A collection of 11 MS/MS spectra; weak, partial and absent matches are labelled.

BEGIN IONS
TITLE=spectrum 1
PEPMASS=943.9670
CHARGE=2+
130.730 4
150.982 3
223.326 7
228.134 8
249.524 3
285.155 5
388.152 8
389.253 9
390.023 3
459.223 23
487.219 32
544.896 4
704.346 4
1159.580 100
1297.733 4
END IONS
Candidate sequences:
1) [-17.0265]-QEFVQLPIVC[+57.0215]DADTLR - probable
Monoisotopic mass: 1885.9244 Da
Species: Nitrososphaera viennensis
Ions assigned: 389.253 -> y3; 1159.580 -> y10; 388.152 -> b3; 487.219 -> b4; 459.223 -> a4; 228.134 -> int VQ

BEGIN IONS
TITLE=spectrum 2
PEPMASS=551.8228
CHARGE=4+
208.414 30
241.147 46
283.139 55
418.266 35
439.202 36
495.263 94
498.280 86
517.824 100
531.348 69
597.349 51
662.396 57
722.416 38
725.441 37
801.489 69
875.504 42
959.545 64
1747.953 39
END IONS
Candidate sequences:
1) VRGGQVKVPIHASNVMITGLK - probable
Monoisotopic mass: 2203.2623 Da
Species: Nitrososphaera viennensis
Ions assigned: 418.266 -> y4; 531.348 -> y5; 662.396 -> y6; 875.504 -> y8; 498.280 -> b5; 597.349 -> b6; 725.441 -> b7; 517.824 -> b10 2+; 722.416 -> b14 2+

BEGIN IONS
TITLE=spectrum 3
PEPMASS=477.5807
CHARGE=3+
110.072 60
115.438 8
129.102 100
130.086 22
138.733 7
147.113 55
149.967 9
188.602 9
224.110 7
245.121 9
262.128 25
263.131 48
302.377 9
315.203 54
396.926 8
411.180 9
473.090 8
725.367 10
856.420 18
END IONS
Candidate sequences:
1) KDAIFMHC[+57.0215]LPAK - probable
Monoisotopic mass: 1429.7210 Da
Species: Nitrososphaera viennensis
Ions assigned: 147.113 -> y1; 315.203 -> y3; 725.367 -> y6; 856.420 -> y7; 129.102 -> y1-H2O; 130.086 -> y1-NH3; 411.180 -> int HC[+57.0215]L; 110.072 -> immonium H

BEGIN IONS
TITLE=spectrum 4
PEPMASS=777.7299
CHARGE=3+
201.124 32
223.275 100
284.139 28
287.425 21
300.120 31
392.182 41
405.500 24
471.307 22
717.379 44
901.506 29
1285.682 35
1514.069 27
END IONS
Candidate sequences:
1) EVYLESPDIPWTAIGGLDEVK - possible
Ions assigned: 717.379 -> y7; 901.506 -> y9; 1285.682 -> y12; 392.182 -> b3; 201.124 -> a2; 284.139 -> int PW; 300.120 -> int SPD

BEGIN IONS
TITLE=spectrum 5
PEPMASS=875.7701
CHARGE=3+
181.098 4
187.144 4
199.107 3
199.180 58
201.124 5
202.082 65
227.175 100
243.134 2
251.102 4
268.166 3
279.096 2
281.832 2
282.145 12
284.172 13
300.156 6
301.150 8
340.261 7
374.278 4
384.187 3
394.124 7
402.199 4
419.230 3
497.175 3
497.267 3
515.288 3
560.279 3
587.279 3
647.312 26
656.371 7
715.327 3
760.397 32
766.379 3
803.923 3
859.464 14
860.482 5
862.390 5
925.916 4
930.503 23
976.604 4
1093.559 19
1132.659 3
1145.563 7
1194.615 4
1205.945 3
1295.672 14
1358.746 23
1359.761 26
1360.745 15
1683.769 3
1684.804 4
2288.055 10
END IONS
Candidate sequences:
1) SNVTLEVDYDMPMGPLGGFLDKVK - probable
Monoisotopic mass: 2624.2866 Da
Species: Nitrososphaera viennensis
Ions assigned: 374.278 -> y3; 1358.746 -> y13; 202.082 -> b2; 301.150 -> b3; 402.199 -> b4; 515.288 -> b5; 384.187 -> b4-H2O; 497.267 -> b5-H2O

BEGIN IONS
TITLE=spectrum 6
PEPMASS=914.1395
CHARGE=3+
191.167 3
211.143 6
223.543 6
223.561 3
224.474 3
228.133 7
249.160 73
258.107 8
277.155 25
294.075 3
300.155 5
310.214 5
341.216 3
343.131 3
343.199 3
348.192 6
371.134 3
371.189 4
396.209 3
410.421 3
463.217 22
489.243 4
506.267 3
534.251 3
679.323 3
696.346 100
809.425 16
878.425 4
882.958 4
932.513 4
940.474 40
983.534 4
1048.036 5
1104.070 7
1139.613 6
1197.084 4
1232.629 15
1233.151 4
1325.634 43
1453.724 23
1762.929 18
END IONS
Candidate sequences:
1) YLADALETTPIVKGDNVMIPYFGGR - probable
Monoisotopic mass: 2739.3942 Da
Species: Nitrososphaera viennensis
Ions assigned: 300.155 -> y5 2+; 696.346 -> y6; 809.425 -> y7; 940.474 -> y8; 1325.634 -> y12; 1453.724 -> y13; 1762.929 -> y16; 1104.070 -> y20 2+; 1139.613 -> y21 2+; 1232.629 -> y23 2+; 277.155 -> b2; 348.192 -> b3; 463.217 -> b4; 534.251 -> b5; 679.323 -> y6-NH3; 249.160 -> a2; 211.143 -> int PI; 258.107 -> int ADA; 310.214 -> int PIV; 371.189 -> int LADA

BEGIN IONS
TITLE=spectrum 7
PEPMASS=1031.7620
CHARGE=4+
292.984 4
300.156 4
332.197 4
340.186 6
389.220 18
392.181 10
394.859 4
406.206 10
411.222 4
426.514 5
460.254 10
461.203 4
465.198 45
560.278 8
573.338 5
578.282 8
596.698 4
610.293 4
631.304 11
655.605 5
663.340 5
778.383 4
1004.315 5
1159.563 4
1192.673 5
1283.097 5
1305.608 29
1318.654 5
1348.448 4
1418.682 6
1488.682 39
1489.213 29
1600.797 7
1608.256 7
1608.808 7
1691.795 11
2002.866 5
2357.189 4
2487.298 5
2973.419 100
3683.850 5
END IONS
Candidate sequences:
1) SVYDIAFLQLPELAKDSVEWQC[+57.0215]IIQQEQEEKSSGR - possible
Ions assigned: 406.206 -> y4; 663.340 -> y6; 1305.608 -> y11; 1418.682 -> y12; 1691.795 -> y14; 465.198 -> b4; 578.282 -> b5; 560.278 -> b5-H2O; 631.304 -> b6-H2O; 778.383 -> b7-H2O; 300.156 -> int DIA; 332.197 -> int IAF; 340.186 -> int LPE; 389.220 -> int FLQ; 392.181 -> int YDI; 411.222 -> int PELA; 460.254 -> int AFLQ

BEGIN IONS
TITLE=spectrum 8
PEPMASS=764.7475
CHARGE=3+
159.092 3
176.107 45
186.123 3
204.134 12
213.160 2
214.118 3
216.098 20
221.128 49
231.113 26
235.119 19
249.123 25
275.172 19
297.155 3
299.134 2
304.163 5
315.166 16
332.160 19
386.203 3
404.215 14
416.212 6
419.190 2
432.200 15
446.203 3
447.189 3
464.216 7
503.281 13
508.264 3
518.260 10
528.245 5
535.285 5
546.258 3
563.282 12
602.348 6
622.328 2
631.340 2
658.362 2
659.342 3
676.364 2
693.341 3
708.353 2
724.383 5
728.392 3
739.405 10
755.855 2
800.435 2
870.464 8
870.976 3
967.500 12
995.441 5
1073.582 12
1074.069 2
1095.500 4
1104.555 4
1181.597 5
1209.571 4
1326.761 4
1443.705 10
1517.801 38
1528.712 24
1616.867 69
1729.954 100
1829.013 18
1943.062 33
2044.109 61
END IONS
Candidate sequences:
1) FTTNVLVASVRHPMHVVEAGK - confident
Monoisotopic mass: 2291.2209 Da
Species: Nitrososphaera viennensis
Ions assigned: 204.134 -> y2; 275.172 -> y3; 404.215 -> y4; 503.281 -> y5; 602.348 -> y6; 739.405 -> y7; 967.500 -> y9; 1104.555 -> y10; 1517.801 -> y14; 1616.867 -> y15; 1729.954 -> y16; 1829.013 -> y17; 1943.062 -> y18; 2044.109 -> y19; 249.123 -> b2; 464.216 -> b4; 563.282 -> b5; 676.364 -> b6; 186.123 -> y2-H2O; 386.203 -> y4-H2O; 622.328 -> y11-NH3 2+; 800.435 -> y15-NH3 2+; 231.113 -> b2-H2O; 332.160 -> b3-H2O; 446.203 -> b4-H2O; 447.189 -> b4-NH3; 546.258 -> b5-NH3; 658.362 -> b6-H2O; 659.342 -> b6-NH3; 221.128 -> a2; 535.285 -> a5; 213.160 -> int VL; 214.118 -> int NV; 216.098 -> int TN; 235.119 -> int HP; 297.155 -> int TNV-H2O; 315.166 -> int TNV; 416.212 -> int TTNV; 693.341 -> int PMHVVE

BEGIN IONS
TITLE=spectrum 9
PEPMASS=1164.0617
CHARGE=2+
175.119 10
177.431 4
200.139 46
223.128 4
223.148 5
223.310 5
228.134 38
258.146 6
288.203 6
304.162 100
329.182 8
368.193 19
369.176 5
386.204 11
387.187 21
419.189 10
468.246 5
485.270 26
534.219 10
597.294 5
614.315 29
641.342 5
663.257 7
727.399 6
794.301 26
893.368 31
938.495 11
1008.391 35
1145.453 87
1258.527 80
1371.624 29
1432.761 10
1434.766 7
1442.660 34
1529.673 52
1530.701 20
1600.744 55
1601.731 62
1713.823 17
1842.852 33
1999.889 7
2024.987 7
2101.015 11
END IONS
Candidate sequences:
1) NITGVEIASAILHDVMEDDER - confident
Monoisotopic mass: 2326.1111 Da
Species: Nitrososphaera viennensis
Ions assigned: 175.119 -> y1; 304.162 -> y2; 419.189 -> y3; 534.219 -> y4; 663.257 -> y5; 794.301 -> y6; 893.368 -> y7; 1008.391 -> y8; 1145.453 -> y9; 1258.527 -> y10; 1371.624 -> y11; 1442.660 -> y12; 1713.823 -> y15; 1842.852 -> y16; 228.134 -> b2; 329.182 -> b3; 386.204 -> b4; 485.270 -> b5; 614.315 -> b6; 727.399 -> b7; 1434.766 -> b14; 368.193 -> b4-H2O; 369.176 -> b4-NH3; 468.246 -> b5-NH3; 938.495 -> b10-H2O; 200.139 -> a2; 258.146 -> int TGV; 387.187 -> int TGVE

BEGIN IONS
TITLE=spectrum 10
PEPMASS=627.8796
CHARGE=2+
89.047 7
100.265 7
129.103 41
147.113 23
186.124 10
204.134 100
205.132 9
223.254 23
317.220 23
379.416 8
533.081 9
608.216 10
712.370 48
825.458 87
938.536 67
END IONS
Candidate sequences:
1) RLQDAGAIIIGK - probable
Monoisotopic mass: 1253.7456 Da
Species: Nitrososphaera viennensis
Ions assigned: 147.113 -> y1; 204.134 -> y2; 317.220 -> y3; 712.370 -> b7; 825.458 -> b8; 938.536 -> b9; 129.103 -> y1-H2O; 186.124 -> y2-H2O

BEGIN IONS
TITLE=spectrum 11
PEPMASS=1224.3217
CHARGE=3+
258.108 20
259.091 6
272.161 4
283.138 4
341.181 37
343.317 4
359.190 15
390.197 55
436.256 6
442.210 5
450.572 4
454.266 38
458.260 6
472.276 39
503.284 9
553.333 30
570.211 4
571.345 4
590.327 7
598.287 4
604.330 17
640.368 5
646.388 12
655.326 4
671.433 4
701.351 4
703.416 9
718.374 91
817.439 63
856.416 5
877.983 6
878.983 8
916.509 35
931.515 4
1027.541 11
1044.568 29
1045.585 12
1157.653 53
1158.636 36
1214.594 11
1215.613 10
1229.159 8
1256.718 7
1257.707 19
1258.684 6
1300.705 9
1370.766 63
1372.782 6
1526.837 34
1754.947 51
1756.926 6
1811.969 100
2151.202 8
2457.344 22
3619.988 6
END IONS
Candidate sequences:
1) SISALVSGGEANAGPPLGPALGPMGVNVLQVVNTINEK - probable
Monoisotopic mass: 3669.9400 Da
Species: Nitrososphaera viennensis
Ions assigned: 390.197 -> y3; 503.284 -> y4; 604.330 -> y5; 718.374 -> y6; 817.439 -> y7; 916.509 -> y8; 1044.568 -> y9; 1157.653 -> y10; 1256.718 -> y11; 1370.766 -> y12; 1526.837 -> y14; 1754.947 -> y16; 877.983 -> y16 2+; 1811.969 -> y17; 2457.344 -> y24; 359.190 -> b4; 472.276 -> b5; 571.345 -> b6; 1214.594 -> b14; 701.351 -> y6-NH3; 1027.541 -> y9-NH3; 341.181 -> b4-H2O; 454.266 -> b5-H2O; 553.333 -> b6-H2O; 640.368 -> b7-H2O; 258.108 -> int GEA; 272.161 -> int ISA; 436.256 -> int PLGPA

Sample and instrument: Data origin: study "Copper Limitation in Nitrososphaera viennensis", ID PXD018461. Material from Nitrososphaera viennensis EN76 was analysed. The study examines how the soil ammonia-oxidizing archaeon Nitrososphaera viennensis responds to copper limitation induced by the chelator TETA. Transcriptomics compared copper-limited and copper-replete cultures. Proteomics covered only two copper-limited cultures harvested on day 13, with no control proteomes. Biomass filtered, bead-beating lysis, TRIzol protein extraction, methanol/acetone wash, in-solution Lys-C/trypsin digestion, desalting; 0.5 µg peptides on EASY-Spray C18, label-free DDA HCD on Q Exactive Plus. Peptides were generated by digestion with trypsin. Instrument of acquisition: Q Exactive Plus. These are deconvoluted peaks, so an ion of higher charge, the precursor included, can appear at its 1+ m/z.